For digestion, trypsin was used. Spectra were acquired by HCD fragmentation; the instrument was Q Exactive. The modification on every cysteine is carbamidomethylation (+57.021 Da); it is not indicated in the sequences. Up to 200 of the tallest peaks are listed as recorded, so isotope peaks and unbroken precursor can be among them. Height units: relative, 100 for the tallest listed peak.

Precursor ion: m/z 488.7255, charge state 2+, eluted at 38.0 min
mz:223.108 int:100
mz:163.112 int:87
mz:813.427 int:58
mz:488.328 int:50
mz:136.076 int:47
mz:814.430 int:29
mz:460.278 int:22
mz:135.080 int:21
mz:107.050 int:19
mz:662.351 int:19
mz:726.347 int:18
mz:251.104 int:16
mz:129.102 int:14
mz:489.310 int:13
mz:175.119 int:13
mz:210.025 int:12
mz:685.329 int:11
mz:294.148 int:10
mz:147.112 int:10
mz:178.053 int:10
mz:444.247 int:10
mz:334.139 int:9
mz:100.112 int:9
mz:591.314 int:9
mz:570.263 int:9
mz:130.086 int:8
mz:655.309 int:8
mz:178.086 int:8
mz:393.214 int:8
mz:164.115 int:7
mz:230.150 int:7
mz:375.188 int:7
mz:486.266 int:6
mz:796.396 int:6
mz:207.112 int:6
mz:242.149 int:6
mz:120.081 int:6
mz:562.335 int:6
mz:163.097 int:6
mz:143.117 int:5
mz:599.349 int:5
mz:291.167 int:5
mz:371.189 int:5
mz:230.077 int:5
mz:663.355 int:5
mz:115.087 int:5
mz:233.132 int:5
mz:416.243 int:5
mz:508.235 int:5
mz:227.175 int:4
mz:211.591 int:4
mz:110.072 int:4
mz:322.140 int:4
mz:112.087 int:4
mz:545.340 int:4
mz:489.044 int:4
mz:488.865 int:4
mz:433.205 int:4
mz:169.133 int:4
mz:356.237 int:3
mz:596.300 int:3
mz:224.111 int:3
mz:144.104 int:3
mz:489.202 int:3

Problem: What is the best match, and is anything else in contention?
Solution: SYAFDVM[Oxidation]K [almost certain, 99%]

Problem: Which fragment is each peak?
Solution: 120.081 is F immonium | 129.102 is y1-H2O | 130.086 is y1-NH3 | 136.076 is Y immonium | 147.112 is y1 | 223.108 is a2 | 224.111 is a2 M+1 | 230.150 is y2-CH4SO | 251.104 is b2 | 294.148 is y2 | 322.140 is b3 | 334.139 is int. AFD | 393.214 is y3 | 433.205 is int. AFDV | 444.247 is y4-CH4SO | 508.235 is y4 | 591.314 is y5-CH4SO | 655.309 is y5 | 662.351 is y6-CH4SO | 663.355 is y6-CH4SO M+1 | 726.347 is y6

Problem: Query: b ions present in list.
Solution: b2 and b3.